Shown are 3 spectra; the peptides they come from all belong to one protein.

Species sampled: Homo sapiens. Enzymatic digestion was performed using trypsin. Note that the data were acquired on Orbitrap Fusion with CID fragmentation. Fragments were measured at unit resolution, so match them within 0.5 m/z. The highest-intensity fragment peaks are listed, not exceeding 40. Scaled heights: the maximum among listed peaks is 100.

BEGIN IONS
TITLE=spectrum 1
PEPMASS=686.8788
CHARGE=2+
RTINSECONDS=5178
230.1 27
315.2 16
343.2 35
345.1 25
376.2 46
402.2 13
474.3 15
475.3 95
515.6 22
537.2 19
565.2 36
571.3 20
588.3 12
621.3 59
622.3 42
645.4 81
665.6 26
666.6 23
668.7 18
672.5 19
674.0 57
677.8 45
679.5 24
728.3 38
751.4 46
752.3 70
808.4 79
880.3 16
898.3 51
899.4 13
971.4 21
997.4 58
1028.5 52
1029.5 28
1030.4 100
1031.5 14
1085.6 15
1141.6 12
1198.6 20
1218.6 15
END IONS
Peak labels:
m/z 376.2: y1 +K[+229.1629]
m/z 475.3: y2 +V
m/z 588.3: y3 +I
m/z 645.4: y4 +G
m/z 808.4: y5 +Y
m/z 971.4: y6 +Y
m/z 1028.5: y7 +G
m/z 1141.6: y8 +L
m/z 345.1: b3 +C[+57.0215]AL
m/z 402.2: b4 +G
m/z 565.2: b5 +Y
m/z 728.3: b6 +Y
m/z 898.3: b8 +GI
m/z 997.4: b9 +V
m/z 880.3: b8-H2O
m/z 571.3: y3-NH3 or y8++
m/z 677.8: p-H2O++
m/z 899.4: b8 isotope
m/z 1029.5: y7 isotope
Ranking:
- C[+57.0215]ALGYYGIVK[+229.1629] (0.99)

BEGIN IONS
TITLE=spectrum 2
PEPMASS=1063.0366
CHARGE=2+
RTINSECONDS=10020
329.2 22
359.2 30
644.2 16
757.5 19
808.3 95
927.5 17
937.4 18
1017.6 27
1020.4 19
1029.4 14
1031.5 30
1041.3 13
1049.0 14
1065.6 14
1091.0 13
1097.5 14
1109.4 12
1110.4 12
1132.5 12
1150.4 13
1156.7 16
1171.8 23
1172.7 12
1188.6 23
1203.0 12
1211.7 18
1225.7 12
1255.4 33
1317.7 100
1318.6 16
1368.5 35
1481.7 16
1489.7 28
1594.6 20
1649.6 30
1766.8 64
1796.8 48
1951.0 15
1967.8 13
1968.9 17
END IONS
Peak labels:
m/z 359.2: y3 +LAR
m/z 644.2: y6 +LGD
m/z 757.5: y7 +L
m/z 927.5: y9 +GL
m/z 1188.6: y11 +C[+57.0215]T
m/z 1317.7: y12 +E
m/z 1489.7: y14 +GD
m/z 1649.6: y15 +C[+57.0215]
m/z 1796.8: y16 +F
m/z 329.2: b1 +[+229.1629]-V
m/z 808.3: b5
m/z 937.4: b6 +E
m/z 1097.5: b7 +C[+57.0215]
m/z 1255.4: b9 +TG
m/z 1368.5: b10 +L
m/z 1481.7: b11 +L
m/z 1594.6: b12 +L
m/z 1766.8: b14 +GD
m/z 1951.0: b16 +LA
m/z 1318.6: y12 isotope
Ranking:
- [+229.1629]-VFC[+57.0215]GDEC[+57.0215]TGLLLGDLAR (0.99)

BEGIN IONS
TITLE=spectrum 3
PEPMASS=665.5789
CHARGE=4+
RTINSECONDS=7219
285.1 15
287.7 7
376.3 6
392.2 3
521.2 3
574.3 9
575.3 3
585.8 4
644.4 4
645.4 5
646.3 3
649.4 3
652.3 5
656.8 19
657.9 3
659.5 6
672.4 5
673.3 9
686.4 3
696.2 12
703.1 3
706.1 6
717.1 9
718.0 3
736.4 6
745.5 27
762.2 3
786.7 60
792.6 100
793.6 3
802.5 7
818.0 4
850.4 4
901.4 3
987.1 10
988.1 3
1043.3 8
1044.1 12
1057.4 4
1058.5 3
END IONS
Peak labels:
m/z 376.3: y1 +K[+229.1629]
m/z 574.3: y3 +PT
m/z 287.7: y3++
m/z 673.3: y10++
m/z 717.1: y11++ +S
m/z 745.5: y12++ +G
m/z 656.8: y16+++
m/z 792.6: y19+++ +PYF
m/z 285.1: b3 +NGL
m/z 1057.4: b9
m/z 686.4: b13++
m/z 987.1: b18++
m/z 1043.3: b19++ +I
m/z 762.2: b7-NH3
m/z 786.7: y19-H2O+++ or y19-NH3+++
m/z 575.3: y3 isotope
m/z 1058.5: b9 isotope
Ranking:
- NGLPYFSYDLGSGDTHTM[+15.9949]IPTK[+229.1629] (0.98)

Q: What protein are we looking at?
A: Laminin subunit alpha-2 (LAMA2, P24043).